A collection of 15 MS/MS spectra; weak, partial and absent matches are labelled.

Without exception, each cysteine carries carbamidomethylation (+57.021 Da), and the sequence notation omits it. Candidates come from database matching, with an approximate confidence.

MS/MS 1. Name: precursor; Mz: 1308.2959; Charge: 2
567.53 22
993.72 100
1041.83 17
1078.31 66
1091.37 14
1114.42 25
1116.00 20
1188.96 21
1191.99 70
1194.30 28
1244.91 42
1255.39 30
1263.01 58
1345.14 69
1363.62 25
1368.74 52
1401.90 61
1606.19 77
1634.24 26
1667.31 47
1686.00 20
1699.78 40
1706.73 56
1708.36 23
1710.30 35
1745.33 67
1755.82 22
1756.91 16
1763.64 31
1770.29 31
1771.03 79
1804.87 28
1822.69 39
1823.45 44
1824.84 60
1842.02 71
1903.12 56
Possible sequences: none found

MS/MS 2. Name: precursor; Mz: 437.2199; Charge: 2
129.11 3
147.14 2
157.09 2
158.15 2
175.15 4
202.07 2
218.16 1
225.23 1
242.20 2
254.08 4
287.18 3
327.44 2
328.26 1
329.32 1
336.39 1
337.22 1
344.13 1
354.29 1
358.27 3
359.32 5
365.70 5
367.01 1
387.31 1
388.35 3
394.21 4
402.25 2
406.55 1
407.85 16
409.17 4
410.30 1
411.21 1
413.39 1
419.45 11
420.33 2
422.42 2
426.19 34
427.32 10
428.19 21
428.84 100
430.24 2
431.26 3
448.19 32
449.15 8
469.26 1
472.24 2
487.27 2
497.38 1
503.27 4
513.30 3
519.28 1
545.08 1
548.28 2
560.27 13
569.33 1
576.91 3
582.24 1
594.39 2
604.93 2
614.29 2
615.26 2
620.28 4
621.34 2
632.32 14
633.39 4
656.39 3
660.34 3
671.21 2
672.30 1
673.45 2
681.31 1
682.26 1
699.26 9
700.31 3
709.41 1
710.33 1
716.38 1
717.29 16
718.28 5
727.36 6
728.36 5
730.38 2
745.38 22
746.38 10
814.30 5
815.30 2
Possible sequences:
1) RPGDSWR (prob. 0.75)
Fragment matches: y1 at 175.15; y3 at 448.19; y5 at 620.28; y6 at 717.29; b2 at 254.08; b4 at 426.19; b5 at 513.30; b6 at 699.26; y1-H2O at 157.09; y3-H2O at 430.24; y3-NH3 at 431.26; b4-NH3 at 409.17; a1 at 129.11; parent-H2O(2+) at 428.19; b4-NH3 13C at 410.30; b4 13C at 427.32; y3 13C at 449.15; y5 13C at 621.34; y6 13C at 718.28

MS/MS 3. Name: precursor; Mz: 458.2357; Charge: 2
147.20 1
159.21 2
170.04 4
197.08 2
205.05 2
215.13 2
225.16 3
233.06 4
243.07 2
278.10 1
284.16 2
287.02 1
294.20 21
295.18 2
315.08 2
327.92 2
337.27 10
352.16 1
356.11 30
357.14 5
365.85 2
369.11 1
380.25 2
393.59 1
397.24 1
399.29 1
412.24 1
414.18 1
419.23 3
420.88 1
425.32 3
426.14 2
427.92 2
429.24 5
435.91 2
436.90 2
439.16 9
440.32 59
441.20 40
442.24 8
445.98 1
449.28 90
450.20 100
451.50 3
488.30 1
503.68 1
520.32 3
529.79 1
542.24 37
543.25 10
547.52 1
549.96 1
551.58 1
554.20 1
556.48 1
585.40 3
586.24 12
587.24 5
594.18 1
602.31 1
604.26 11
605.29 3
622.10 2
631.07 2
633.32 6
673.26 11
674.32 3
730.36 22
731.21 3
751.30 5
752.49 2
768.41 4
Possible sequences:
1) ELMTFFK (prob. 0.95)
PTMs: none
Matched intensity: 58%
Cleavages seen: 3 of 6
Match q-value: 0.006
Fragment matches: y2 at 294.20; y4 at 542.24; y5 at 673.26; y5(2+) at 337.27; b5 at 622.10; y6-H2O at 768.41; b2-H2O at 225.16; b3-H2O at 356.11; b5-H2O at 604.26; b6-H2O at 751.30; parent-H2O(2+) at 449.28; parent-NH3(2+) at 450.20; b3-H2O 13C at 357.14; y4 13C at 543.25; b5-H2O 13C at 605.29; y5 13C at 674.32; b6-H2O 13C at 752.49

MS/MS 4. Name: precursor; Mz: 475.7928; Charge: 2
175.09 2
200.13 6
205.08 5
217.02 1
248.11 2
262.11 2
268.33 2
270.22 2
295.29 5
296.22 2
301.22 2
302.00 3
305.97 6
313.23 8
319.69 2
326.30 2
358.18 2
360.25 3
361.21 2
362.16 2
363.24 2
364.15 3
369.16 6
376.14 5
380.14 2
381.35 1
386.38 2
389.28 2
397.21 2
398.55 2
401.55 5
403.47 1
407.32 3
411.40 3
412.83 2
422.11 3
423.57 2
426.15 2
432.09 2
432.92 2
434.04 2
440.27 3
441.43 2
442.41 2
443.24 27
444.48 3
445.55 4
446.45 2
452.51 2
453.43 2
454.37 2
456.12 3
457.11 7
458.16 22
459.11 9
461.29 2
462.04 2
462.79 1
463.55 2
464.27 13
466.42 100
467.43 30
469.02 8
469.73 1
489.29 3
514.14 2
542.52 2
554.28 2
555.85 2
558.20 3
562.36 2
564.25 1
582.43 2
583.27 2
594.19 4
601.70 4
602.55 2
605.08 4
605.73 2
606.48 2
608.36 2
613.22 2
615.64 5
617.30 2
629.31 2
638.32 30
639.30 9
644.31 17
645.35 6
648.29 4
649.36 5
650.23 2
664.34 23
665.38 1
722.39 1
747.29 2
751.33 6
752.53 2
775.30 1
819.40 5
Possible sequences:
1) AKLPTAPPR (prob. 0.35)
Fragment matches: y3 at 369.16; y6 at 638.32; y7 at 751.33; b2 at 200.13; b3 at 313.23; b6 at 582.43; a6 at 554.28; parent-H2O(2+) at 466.42; y6 13C at 639.30

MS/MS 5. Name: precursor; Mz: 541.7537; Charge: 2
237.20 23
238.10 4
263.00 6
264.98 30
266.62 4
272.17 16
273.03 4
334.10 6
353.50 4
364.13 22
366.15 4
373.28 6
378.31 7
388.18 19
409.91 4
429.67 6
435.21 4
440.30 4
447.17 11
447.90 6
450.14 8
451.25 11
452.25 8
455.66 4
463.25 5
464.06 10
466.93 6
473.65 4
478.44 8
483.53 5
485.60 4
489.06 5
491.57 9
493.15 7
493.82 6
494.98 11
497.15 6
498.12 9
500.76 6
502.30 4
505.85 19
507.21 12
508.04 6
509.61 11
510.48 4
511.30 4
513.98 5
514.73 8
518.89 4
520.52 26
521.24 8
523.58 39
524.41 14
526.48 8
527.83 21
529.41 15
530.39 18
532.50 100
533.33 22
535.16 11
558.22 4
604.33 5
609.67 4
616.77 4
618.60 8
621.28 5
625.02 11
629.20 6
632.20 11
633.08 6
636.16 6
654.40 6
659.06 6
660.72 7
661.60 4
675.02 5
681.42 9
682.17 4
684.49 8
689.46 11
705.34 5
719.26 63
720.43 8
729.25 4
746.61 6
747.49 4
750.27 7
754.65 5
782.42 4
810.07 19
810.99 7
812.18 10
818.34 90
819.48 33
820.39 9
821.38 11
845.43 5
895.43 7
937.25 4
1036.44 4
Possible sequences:
1) TYVSGDEPSK (prob. 0.30)
Fragment matches: y6 at 632.20; y7 at 719.26; y8 at 818.34; b2 at 264.98; b3 at 364.13; b4 at 451.25; y5-NH3 at 558.22; a2 at 237.20; parent-H2O(2+) at 532.50; y6 13C at 633.08; y7 13C at 720.43; y8 13C at 819.48

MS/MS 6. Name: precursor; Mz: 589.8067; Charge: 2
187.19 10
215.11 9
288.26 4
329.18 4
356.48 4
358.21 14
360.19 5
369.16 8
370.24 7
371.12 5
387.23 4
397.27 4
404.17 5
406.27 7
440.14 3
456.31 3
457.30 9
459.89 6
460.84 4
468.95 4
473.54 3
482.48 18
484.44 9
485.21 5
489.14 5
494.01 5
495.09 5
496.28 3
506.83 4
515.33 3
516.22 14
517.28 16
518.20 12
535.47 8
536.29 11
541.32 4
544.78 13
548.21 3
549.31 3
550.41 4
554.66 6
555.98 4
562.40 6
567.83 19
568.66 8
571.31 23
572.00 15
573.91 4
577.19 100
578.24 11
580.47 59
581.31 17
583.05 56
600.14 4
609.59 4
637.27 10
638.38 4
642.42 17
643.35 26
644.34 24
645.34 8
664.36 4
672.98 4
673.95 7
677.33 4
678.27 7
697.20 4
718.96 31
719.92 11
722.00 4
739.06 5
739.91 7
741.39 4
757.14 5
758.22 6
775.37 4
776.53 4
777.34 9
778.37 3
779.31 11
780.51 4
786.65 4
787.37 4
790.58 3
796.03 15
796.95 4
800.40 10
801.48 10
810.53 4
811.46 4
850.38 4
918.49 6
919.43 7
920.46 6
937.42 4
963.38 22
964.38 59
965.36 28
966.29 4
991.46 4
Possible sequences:
1) TINADFIEQK (prob. 0.75)
Fragment matches: y3 at 404.17; y4 at 517.28; y5 at 664.36; y6 at 779.31; y7 at 850.38; y8 at 964.38; b2 at 215.11; b3 at 329.18; b5 at 515.33; b7 at 775.37; b7-NH3 at 758.22; a2 at 187.19; parent-H2O(2+) at 580.47; y8 13C at 965.36

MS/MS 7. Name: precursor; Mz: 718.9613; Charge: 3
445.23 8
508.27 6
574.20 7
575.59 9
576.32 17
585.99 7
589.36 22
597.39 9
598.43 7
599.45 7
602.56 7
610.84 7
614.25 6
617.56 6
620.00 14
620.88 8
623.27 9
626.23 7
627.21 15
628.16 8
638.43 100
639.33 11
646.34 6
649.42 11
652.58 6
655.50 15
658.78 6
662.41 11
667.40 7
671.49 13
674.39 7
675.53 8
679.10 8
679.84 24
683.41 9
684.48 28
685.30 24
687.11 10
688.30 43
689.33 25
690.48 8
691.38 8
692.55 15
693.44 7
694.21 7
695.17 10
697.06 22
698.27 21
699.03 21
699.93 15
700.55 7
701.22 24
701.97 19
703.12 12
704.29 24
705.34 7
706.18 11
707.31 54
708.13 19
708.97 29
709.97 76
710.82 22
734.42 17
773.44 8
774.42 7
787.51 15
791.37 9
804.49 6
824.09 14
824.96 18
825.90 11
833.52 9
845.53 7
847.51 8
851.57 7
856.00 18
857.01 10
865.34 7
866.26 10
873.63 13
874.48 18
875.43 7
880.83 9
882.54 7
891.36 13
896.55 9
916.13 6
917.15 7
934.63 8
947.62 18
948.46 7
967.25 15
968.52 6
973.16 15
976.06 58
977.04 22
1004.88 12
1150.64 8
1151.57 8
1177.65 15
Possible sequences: no peptide assigned

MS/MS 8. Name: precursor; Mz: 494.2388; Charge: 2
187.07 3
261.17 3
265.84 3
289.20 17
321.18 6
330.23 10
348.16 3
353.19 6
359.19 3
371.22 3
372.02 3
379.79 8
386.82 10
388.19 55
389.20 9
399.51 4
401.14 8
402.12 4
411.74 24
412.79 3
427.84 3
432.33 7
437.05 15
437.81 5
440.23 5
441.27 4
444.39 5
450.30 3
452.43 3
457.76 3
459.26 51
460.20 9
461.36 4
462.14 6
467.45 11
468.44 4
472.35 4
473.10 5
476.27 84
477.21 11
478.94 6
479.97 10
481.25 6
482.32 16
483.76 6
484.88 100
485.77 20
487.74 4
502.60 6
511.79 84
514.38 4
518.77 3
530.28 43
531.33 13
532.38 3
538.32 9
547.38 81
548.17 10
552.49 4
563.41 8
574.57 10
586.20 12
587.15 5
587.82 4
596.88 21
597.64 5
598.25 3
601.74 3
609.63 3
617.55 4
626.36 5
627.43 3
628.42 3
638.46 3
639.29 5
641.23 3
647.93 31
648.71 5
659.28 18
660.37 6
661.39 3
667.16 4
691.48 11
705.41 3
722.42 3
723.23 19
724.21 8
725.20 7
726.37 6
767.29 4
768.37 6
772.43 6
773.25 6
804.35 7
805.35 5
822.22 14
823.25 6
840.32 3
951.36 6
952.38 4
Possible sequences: no confident match

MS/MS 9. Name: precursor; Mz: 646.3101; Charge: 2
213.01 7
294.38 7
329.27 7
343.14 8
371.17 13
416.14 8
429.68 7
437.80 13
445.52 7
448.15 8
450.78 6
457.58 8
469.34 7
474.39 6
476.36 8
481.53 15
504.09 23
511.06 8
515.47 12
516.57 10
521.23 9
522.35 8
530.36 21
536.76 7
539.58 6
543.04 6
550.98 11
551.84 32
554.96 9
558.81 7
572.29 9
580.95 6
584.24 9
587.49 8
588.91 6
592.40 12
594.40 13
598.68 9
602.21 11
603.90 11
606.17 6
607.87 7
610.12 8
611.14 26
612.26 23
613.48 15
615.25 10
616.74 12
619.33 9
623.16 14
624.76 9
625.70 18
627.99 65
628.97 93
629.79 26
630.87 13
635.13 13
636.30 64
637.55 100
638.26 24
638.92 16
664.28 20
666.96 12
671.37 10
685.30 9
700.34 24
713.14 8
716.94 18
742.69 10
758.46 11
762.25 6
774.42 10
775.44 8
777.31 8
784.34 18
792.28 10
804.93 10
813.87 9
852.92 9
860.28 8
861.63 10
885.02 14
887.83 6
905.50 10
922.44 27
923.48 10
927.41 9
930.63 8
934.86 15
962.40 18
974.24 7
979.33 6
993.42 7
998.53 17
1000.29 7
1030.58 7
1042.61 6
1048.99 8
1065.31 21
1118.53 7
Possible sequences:
1) ALDSQISSDEAR (prob. 0.25)
Fragment matches: y6 at 664.28; y7 at 777.31; y8 at 905.50; b8-H2O at 784.34; parent-H2O(2+) at 637.55

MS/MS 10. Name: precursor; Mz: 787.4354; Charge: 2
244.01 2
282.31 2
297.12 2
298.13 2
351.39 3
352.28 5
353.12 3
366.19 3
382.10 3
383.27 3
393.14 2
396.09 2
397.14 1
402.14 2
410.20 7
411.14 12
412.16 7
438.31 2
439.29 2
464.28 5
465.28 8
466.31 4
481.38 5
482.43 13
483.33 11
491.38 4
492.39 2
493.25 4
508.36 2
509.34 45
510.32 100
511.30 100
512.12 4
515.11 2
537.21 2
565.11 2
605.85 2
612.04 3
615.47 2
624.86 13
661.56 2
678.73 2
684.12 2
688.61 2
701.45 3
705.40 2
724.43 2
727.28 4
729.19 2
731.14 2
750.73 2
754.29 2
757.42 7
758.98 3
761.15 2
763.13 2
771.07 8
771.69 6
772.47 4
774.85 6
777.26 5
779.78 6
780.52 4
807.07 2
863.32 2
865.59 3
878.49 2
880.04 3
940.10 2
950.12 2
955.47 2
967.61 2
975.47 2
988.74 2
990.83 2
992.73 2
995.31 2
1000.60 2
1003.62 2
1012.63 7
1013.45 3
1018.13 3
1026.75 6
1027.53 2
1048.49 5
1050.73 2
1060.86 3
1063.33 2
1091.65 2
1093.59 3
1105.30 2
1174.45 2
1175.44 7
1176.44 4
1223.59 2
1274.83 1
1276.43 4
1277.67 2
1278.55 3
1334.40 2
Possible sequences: no confident match

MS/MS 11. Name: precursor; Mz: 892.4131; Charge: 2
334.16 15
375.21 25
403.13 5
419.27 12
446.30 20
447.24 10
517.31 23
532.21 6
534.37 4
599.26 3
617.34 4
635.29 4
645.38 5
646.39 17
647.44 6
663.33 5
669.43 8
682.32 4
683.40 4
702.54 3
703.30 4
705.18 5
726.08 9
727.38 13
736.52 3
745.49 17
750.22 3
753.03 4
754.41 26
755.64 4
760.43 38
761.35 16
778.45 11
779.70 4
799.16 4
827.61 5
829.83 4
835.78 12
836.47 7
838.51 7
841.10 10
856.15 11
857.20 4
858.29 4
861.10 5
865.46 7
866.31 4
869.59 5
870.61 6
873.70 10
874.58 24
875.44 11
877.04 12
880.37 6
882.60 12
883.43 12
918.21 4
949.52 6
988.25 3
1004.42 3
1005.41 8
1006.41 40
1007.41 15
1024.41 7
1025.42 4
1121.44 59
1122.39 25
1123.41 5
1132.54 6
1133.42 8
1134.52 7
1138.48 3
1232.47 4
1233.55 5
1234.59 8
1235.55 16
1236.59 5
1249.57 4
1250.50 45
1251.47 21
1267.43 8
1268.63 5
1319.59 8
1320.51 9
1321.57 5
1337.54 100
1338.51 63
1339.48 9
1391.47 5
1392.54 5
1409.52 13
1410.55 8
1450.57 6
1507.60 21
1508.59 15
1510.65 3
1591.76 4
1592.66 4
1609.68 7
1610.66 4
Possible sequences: no confident match

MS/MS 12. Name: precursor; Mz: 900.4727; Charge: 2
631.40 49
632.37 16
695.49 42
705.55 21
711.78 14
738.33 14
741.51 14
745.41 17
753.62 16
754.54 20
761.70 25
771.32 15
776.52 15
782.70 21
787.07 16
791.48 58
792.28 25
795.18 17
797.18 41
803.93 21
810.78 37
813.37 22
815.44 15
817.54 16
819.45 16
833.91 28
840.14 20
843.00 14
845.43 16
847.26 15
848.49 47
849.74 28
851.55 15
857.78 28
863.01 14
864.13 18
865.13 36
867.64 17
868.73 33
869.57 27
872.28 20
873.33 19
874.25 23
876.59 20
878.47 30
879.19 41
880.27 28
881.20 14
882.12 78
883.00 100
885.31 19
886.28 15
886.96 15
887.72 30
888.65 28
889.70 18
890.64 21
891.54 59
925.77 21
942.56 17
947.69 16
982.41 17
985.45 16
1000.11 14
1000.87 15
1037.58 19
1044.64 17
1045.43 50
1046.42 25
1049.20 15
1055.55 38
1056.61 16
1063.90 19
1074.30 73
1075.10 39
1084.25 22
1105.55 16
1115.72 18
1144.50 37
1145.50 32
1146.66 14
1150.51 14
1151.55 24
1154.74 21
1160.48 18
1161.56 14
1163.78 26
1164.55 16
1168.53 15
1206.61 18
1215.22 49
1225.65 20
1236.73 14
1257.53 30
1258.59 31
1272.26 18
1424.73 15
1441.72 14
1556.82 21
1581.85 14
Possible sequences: no reliable match

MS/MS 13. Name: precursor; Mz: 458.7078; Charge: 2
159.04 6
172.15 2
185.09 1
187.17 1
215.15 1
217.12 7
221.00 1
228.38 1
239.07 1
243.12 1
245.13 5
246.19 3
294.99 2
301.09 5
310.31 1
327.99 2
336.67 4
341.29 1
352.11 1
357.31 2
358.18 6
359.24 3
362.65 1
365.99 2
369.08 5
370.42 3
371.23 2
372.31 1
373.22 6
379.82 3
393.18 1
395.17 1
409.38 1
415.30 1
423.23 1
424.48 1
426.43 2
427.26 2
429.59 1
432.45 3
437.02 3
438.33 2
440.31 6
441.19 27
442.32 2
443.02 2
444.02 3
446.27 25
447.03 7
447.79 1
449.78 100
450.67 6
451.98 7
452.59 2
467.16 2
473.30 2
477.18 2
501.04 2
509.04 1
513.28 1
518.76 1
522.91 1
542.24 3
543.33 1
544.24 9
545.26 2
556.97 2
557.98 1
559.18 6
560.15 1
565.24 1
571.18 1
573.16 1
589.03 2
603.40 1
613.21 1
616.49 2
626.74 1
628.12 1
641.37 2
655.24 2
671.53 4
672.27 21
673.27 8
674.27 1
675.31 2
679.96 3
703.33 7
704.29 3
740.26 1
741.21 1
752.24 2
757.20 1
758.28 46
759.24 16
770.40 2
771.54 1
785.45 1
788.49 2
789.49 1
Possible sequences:
1) SASETYMK (prob. 0.85)
PTMs: none
Matched intensity: 43%
Cleavages seen: 3 of 7
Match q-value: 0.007
Fragment matches: y3 at 441.19; y4 at 542.24; y6 at 758.28; b2 at 159.04; parent-H2O(2+) at 449.78; y3 13C at 442.32; y4 13C at 543.33; y6 13C at 759.24

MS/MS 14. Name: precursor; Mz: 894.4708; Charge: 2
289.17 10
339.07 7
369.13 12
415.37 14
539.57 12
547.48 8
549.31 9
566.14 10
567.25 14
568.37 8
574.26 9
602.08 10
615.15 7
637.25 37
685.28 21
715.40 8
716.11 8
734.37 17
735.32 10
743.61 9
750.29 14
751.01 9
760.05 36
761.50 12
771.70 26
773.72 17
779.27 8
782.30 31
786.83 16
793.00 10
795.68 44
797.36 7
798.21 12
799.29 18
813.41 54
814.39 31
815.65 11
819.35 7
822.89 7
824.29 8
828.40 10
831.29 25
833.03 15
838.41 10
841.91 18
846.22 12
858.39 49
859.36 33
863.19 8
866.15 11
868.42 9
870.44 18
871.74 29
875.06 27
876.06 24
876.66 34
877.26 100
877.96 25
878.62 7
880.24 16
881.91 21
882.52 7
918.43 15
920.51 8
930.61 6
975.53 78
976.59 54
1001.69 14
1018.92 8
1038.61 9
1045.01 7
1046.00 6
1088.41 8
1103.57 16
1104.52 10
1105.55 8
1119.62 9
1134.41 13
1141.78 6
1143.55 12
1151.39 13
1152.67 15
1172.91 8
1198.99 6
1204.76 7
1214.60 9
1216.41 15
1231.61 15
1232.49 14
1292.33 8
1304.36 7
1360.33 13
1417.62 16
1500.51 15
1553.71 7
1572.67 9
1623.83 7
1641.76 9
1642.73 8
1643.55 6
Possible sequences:
1) (pyro)-QVM(ox)QVIDPKLAGQFSK (prob. 0.75)
Fragment matches: y5 at 566.14; y6 at 637.25; y7 at 750.29; y8 at 878.62; y9 at 975.53; y13(2+) at 716.11; b7 at 813.41; b9 at 1038.61; b10 at 1151.39; b15 at 1641.76; y5-NH3 at 549.31; b5-H2O at 567.25; b11-H2O at 1204.76; b15-H2O at 1623.83; a8 at 882.52; b7 13C at 814.39; y9 13C at 976.59; b15 13C at 1642.73

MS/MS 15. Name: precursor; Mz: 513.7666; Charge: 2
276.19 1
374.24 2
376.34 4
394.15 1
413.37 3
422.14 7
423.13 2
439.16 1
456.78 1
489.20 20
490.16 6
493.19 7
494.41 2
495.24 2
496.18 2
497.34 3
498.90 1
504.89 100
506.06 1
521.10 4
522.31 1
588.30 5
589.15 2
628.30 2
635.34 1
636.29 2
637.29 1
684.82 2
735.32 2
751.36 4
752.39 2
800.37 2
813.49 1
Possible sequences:
1) QFYVDVQK (prob. 0.90)
PTMs: none
Matched intensity: 78%
Cleavages seen: 3 of 7
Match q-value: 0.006
Fragment matches: y4 at 489.20; y5 at 588.30; y6 at 751.36; y6(2+) at 376.34; b3-NH3 at 422.14; b4-NH3 at 521.10; parent-H2O(2+) at 504.89; b3-NH3 13C at 423.13; y4 13C at 490.16; y5 13C at 589.15

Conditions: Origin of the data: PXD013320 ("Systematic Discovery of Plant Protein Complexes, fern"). Derived from Ceratopteris richardii. Digestion was done with trypsin. MS/MS acquired on Orbitrap Fusion. Low-resolution MS/MS; allow 0.5 m/z on fragment masses.